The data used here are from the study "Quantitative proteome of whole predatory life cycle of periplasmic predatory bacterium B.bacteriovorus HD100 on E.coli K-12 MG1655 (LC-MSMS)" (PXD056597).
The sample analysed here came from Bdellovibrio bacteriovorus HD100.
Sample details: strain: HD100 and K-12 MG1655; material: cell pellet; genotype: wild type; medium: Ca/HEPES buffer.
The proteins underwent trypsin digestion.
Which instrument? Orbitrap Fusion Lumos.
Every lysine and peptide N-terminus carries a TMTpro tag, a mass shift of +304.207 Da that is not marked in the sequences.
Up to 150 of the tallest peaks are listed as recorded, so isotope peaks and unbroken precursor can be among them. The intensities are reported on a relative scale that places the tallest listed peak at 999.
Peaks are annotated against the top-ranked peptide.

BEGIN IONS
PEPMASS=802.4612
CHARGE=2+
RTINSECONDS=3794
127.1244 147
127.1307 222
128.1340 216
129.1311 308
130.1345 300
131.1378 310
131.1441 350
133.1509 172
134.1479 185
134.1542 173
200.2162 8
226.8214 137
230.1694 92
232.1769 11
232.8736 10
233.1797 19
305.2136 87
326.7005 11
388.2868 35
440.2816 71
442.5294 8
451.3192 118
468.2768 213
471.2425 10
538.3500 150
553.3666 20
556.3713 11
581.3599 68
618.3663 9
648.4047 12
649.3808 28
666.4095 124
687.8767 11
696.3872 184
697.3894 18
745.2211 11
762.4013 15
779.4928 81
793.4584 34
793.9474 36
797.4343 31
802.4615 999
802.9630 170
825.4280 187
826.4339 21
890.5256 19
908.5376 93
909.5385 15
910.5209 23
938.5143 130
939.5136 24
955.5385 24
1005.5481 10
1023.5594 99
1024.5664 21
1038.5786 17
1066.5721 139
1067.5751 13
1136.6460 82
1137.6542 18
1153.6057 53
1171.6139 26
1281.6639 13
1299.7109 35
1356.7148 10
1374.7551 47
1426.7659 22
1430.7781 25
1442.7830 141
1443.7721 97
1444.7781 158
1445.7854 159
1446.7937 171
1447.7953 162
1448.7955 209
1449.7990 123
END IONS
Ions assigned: 451.3192 y1 +K; 538.3500 y2 +S; 666.4095 y3 +Q; 779.4928 y4 +L; 908.5376 y5 +E; 1023.5594 y6 +D; 1136.6460 y7 +I; 468.2768 b1 +Y; 581.3599 b2 +I; 696.3872 b3 +D; 825.4280 b4 +E; 938.5143 b5 +L; 1066.5721 b6 +Q; 1153.6057 b7 +S; 648.4047 y3-18; 649.3808 y3-17; 890.5256 y5-18; 1005.5481 y6-18; 440.2816 a1; 553.3666 a2; 797.4343 a4; 910.5209 a5; 1038.5786 a6; 793.4584 parent-18^2+; 793.9474 parent-17^2+; 802.4615 parent^2+; 471.2425 internal IDEL; 305.2136 whole tag; 127.1244 reporter; 127.1307 reporter; 128.1340 reporter; 129.1311 reporter; 130.1345 reporter; 131.1378 reporter; 131.1441 reporter; 133.1509 reporter; 134.1479 reporter; 134.1542 reporter; 697.3894 b3 M+1; 802.9630 parent^2+ M+1; 826.4339 b4 M+1; 909.5385 y5 M+1; 939.5136 b5 M+1; 1024.5664 y6 M+1; 1067.5751 b6 M+1; 1137.6542 y7 M+1
Potential peptides:
* YIDELQSK [confident]
Chemical formula: C60[13C]14H120N12[15N]4O22
Calculated monoisotopic mass: 1602.9114 Da
Error: -2.2 ppm
Intensity explained: 76%
Cleavages seen: 7 of 7
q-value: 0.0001
Protein's organism: Bdellovibrio bacteriovorus
Measured neutral mass: 1602.908 Da
Residues the ladder does not order: none